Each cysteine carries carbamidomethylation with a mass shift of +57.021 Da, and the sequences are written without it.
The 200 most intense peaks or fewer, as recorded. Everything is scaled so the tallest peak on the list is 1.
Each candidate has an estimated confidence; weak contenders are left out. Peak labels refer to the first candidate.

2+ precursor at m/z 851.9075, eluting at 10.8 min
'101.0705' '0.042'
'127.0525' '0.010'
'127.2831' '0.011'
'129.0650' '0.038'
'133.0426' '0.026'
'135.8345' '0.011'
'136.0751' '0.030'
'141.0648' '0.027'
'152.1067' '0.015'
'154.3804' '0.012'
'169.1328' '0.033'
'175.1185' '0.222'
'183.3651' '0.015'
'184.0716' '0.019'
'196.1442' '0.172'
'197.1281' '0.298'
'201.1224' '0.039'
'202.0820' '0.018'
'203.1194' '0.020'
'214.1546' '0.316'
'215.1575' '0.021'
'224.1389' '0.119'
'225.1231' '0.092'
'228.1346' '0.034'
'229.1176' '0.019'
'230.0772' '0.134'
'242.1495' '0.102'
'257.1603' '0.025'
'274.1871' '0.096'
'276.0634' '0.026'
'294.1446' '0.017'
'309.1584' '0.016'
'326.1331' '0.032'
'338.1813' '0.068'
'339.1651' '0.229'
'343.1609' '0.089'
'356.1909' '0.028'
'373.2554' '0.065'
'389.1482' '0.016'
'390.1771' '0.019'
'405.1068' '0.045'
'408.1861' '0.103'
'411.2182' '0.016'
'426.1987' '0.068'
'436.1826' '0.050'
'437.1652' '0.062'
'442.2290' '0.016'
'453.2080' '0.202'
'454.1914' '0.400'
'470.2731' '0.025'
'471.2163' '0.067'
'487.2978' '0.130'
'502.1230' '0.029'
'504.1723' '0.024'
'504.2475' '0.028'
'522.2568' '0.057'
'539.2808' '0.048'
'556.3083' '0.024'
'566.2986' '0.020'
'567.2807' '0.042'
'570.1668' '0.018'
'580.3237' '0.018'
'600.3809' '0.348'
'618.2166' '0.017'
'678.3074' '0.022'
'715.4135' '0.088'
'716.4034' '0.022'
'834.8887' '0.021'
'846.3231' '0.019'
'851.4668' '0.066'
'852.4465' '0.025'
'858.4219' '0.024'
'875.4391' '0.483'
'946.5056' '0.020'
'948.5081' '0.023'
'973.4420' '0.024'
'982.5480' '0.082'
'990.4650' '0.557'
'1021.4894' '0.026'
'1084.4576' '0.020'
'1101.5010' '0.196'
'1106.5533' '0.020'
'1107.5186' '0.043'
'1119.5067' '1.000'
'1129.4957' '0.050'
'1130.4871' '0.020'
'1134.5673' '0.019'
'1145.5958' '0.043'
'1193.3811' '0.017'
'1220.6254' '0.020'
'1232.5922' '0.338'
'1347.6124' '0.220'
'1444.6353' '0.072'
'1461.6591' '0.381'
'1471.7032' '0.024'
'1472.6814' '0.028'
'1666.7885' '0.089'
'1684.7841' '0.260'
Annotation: 175.1185 = y1 | 274.1871 = y2 | 373.2554 = y3 | 487.2978 = y4 | 600.3809 = y5 | 715.4135 = y6 | 875.4391 = y7 | 990.4650 = y8 | 1119.5067 = y9 | 1232.5922 = y10 | 1347.6124 = y11 | 1461.6591 = y12 | 242.1495 = b2 | 356.1909 = b3 | 471.2163 = b4 | 257.1603 = y2-NH3 | 470.2731 = y4-NH3 | 973.4420 = y8-NH3 | 1101.5010 = y9-H2O | 1444.6353 = y12-NH3 | 224.1389 = b2-H2O | 225.1231 = b2-NH3 | 338.1813 = b3-H2O | 339.1651 = b3-NH3 | 453.2080 = b4-H2O | 454.1914 = b4-NH3 | 567.2807 = b5-NH3 | 101.0705 = a1 | 214.1546 = a2 | 201.1224 = internal DI-CO | 202.0820 = internal ND-CO | 228.1346 = internal LN | 229.1176 = internal DI | 230.0772 = internal ND | 276.0634 = internal DC | 343.1609 = internal LND | 389.1482 = internal CDL | 405.1068 = internal EDC | 442.2290 = internal DLNV | 504.1723 = internal DCDL | 133.0426 = Imm-C(cam) | 215.1575 = a2 M+1
Peptide call: QLNDIEDCDLNVVR
ID confidence: high
Lower-ranked matches: nothing close
Mods: only the fixed ones | Formula: C69H115N21O27S | Calculated monoisotopic mass: 1701.7992 Da | Matched intensity: 73% | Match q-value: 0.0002

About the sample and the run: Proteins were digested with trypsin. Source instrument: Orbitrap Fusion Lumos.